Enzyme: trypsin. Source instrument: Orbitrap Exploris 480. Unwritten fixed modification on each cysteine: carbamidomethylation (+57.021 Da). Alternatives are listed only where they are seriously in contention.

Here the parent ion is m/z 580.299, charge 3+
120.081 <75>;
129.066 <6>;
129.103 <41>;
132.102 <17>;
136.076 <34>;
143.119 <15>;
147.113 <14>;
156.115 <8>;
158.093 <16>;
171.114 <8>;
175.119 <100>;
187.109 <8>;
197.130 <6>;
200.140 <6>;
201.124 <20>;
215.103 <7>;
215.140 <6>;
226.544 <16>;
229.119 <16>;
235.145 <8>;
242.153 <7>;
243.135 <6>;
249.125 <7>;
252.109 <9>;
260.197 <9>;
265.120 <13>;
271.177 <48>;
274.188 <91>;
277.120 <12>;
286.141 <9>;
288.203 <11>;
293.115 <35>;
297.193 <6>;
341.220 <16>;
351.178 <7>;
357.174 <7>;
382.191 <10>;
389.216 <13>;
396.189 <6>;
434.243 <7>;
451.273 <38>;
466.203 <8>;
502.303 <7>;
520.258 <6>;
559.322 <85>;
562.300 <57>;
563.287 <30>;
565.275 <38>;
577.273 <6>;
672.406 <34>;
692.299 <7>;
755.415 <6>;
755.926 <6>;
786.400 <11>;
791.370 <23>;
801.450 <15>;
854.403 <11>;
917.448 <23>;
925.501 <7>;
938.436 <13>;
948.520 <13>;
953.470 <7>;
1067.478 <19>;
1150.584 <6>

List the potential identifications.
VDVHNPEFEIGIDVR [0.99]

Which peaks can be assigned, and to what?
- 120.081: imm. F
- 143.119: IG-CO internal
- 158.093: y(1)-NH3
- 171.114: IG internal
- 175.119: y(1)
- 187.109: a(2)
- 201.124: ID-CO internal
- 215.103: b(2)
- 215.140: EI-CO internal
- 229.119: ID internal
- 243.135: EI internal
- 249.125: EF-CO internal
- 252.109: HN internal
- 274.188: y(2)
- 277.120: EF internal
- 286.141: GID internal
- 351.178: VHN internal
- 389.216: y(3)
- 396.189: b(7)++
- 466.203: DVHN internal
- 502.303: y(4)
- 559.322: y(5)
- 565.275: b(5)
- 672.406: y(6)
- 791.370: b(7)
- 801.450: y(7)
- 938.436: b(8)
- 948.520: y(8)
- 1067.478: b(9)

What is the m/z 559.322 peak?
Identity of m/z 559.322: y(5) - the last 5 residues (GIDVR), charge 1+.

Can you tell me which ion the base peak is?
At m/z 175.119: y(1), corresponding to the last residue (R), charge 1+.

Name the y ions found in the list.
y1, y2, y3, y4, y5, y6, y7 and y8.

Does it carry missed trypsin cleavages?
Missed cleavages: none.